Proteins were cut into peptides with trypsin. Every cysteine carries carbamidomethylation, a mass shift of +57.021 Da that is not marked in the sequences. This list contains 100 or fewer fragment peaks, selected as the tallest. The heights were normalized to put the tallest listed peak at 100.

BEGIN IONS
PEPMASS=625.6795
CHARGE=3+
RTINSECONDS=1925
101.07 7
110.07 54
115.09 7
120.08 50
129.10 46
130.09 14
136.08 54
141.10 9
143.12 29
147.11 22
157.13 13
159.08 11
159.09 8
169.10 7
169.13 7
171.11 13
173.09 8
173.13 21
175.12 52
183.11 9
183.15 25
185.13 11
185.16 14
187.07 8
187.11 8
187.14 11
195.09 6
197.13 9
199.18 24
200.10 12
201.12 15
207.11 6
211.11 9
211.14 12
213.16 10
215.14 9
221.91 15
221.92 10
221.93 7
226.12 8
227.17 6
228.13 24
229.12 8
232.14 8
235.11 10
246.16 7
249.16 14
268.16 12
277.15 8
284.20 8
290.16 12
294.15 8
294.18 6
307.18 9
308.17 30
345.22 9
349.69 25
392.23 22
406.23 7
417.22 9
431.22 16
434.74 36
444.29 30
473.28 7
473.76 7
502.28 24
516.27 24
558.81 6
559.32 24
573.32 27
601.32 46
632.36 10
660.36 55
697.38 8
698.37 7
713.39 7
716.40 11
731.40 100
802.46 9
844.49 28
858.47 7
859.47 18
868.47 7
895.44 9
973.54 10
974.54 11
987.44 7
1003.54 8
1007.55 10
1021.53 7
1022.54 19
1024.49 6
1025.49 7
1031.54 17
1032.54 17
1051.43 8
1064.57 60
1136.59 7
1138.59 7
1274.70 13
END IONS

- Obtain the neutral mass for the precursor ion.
  It comes to 1874.017 Da, via (m/z − 1.00728) × 3.

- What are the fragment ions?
  175.12 [y1 +R], 246.16 [y2 +A], 345.22 [y3 +V], 444.29 [y4 +V], 559.32 [y5 +D], 660.36 [y6 +T], 731.40 [y7 +A], 844.49 [y8 +I], 1007.55 [y9 +Y], 1064.57 [y10 +G], 1274.70 [y12 +PL], 171.11 [b2 +GL], 308.17 [b3 +H], 601.32 [b6 +VGH], 698.37 [b7 +P], 349.69 [b7²⁺], 406.23 [b8²⁺ +L], 868.47 [b9 +G], 434.74 [b9²⁺], 1031.54 [b10 +Y], 516.27 [b10²⁺], 713.39 [y7-H2O], 697.38 [y13-H2O²⁺], 290.16 [b3-H2O], 143.12 [a2], 573.32 [a6], 1003.54 [a10], 157.13 [internal IA-CO], 173.09 [internal AT], 183.15 [internal PL-CO], 185.13 [internal IA], 195.09 [internal GH], 211.14 [internal PL], 249.16 [internal YI-CO], 268.16 [internal PLG], 277.15 [internal YI], 294.15 [internal HVG], 110.07 [immonium H], 136.08 [immonium Y], 1032.54 [b10+i]

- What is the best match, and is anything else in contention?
  1. GLHVGHPLGYIATDVVAR, confident, 99%

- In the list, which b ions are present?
  b2, b3, b6, b7, b8, b9 and b10.

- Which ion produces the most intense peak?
  At m/z 731.40 the ion is y7, which denotes the last 7 residues (ATDVVAR), charge 1+.

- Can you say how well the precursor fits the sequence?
  We calculate m/z 625.6794, so the error is +0.2 ppm.